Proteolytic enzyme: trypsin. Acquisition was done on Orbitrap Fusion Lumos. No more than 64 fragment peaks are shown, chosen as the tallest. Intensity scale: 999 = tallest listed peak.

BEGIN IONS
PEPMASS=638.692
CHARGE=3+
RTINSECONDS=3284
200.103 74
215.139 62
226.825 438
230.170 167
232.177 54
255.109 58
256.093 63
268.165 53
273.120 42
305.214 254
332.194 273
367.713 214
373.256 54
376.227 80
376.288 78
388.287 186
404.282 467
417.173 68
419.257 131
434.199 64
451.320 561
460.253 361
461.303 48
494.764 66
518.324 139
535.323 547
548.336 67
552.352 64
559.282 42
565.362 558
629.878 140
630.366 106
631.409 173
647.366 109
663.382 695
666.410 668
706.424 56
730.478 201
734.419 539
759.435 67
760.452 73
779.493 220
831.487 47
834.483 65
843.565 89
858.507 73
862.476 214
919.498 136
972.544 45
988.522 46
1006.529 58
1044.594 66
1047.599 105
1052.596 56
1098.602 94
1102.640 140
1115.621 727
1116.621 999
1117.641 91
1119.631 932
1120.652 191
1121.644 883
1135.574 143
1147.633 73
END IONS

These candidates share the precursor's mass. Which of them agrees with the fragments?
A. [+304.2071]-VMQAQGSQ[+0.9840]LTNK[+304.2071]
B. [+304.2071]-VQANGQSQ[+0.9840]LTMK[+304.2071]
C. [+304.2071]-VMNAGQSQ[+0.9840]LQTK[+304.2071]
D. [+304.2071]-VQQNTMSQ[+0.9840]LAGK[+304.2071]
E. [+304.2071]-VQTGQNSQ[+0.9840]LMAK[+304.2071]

A, peptide [+304.2071]-VMQAQGSQ[+0.9840]LTNK[+304.2071].

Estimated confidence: 99%
Interpreted peaks: y1 = 451.32, y2 = 565.36, y3 = 666.41, y4 = 779.49, y7 = 1052.60, b1 = 404.28, b2 = 535.32, b3 = 663.38, b4 = 734.42, b5 = 862.48, b6 = 919.50, b7 = 1006.53, b8 = 1135.57, y2-NH3 = 548.34, b7-H2O = 988.52, a1 = 376.29, a4 = 706.42, a5 = 834.48, int(QGS-H2O) = 255.11, int(QGS) = 273.12, tag ion = 305.21